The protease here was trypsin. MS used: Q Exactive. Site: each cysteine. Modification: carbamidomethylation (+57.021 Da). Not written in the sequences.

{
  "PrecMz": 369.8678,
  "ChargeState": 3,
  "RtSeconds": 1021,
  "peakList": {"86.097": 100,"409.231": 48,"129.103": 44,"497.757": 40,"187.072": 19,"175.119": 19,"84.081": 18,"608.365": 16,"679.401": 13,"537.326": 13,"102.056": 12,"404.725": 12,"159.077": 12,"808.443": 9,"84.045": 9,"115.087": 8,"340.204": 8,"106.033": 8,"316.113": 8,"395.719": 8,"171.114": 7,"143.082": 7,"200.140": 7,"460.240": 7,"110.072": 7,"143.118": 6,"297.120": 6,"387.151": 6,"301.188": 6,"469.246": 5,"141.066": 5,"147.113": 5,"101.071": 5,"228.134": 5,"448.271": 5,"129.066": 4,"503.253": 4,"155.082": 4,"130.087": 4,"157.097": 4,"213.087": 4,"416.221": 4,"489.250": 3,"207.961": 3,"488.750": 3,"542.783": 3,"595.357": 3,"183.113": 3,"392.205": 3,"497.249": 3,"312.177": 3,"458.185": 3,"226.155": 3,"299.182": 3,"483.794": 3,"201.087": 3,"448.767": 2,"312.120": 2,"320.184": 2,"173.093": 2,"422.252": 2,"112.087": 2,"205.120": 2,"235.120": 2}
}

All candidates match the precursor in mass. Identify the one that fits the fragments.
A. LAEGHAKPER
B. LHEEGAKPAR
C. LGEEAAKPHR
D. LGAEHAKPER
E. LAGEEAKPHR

C = LGEEAAKPHR. Matching the b and y ions to the spectrum gives 2 for A, 2 for B, 13 for C, 4 for D and 7 for E.

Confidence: 0.99
Interpreted peaks: immonium E-H2O at 84.045 | immonium K-NH3 at 84.081 | immonium L/I at 86.097 | immonium E at 102.056 | immonium H at 110.072 | immonium R-NH3 at 112.087 | int AA-CO at 115.087 | int AA at 143.082 | a2 at 143.118 | int GE-CO at 159.077 | b2 at 171.114 | int EA-CO at 173.093 | y1 at 175.119 | int GE at 187.072 | int AK at 200.140 | int EA at 201.087 | y3²⁺ at 205.120 | int KP at 226.155 | int PH at 235.120 | y2 at 312.177 | int GEE at 316.113 | y6²⁺ at 340.204 | int GEEA at 387.151 | y3-NH3 at 392.205 | y7-H2O²⁺ at 395.719 | y7²⁺ at 404.725 | y3 at 409.231 | y8-H2O²⁺ at 460.240 | y8²⁺ at 469.246 | y9-H2O²⁺ at 488.750 | y9-H2O²⁺ isotope at 489.250 | y9²⁺ at 497.757 | y4 at 537.326 | y5 at 608.365 | y6 at 679.401 | y7 at 808.443